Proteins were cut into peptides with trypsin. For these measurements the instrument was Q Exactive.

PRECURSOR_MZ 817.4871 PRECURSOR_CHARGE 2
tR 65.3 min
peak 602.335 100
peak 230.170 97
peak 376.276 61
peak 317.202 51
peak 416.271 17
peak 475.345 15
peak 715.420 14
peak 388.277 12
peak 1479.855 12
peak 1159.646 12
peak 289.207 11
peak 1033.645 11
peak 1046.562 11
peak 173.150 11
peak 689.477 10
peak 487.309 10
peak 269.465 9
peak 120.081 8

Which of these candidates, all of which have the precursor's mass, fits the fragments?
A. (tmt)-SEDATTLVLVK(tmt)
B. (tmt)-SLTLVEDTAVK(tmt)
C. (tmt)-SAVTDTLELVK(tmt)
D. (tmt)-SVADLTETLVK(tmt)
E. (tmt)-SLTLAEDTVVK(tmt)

D = (tmt)-SVADLTETLVK(tmt).

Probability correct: 0.99
Peak annotations: whole tag (230.170), a1 (289.207), b1 (317.202), y1 (376.276), a2 (388.277), b2 (416.271), y2 (475.345), b3 (487.309), b4 (602.335), y4 (689.477), b5 (715.420), b8 (1046.562), b9 (1159.646)